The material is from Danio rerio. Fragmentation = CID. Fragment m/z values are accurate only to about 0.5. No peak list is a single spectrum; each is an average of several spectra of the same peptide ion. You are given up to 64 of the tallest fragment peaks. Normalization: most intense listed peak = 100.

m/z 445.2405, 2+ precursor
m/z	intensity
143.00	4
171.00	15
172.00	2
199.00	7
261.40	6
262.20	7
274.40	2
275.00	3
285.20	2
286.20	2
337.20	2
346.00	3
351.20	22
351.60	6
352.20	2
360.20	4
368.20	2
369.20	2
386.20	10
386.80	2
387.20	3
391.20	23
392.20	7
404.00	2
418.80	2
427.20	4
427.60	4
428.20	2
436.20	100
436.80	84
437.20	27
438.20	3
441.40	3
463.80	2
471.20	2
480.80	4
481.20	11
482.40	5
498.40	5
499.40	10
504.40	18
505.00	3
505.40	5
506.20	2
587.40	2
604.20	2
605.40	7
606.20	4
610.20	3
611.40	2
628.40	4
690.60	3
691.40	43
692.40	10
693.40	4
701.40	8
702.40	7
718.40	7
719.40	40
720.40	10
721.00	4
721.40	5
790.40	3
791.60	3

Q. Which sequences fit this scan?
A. VANTLESR [high, 99%]

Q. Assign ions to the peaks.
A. 262.20 y2, 391.20 y3, 504.40 y4, 605.40 y5, 719.40 y6, 790.40 y7, 171.00 b2, 285.20 b3, 386.20 b4, 499.40 b5, 628.40 b6, 587.40 y5-H2O, 701.40 y6-H2O, 351.20 y6-H2O++, 368.20 b4-H2O, 481.20 b5-H2O, 436.20 p-H2O++, 392.20 y3 M+1, 720.40 y6 M+1

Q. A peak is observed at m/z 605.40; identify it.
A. Ion y5 is the peak at m/z 605.40: the last 5 residues (TLESR), charge 1+.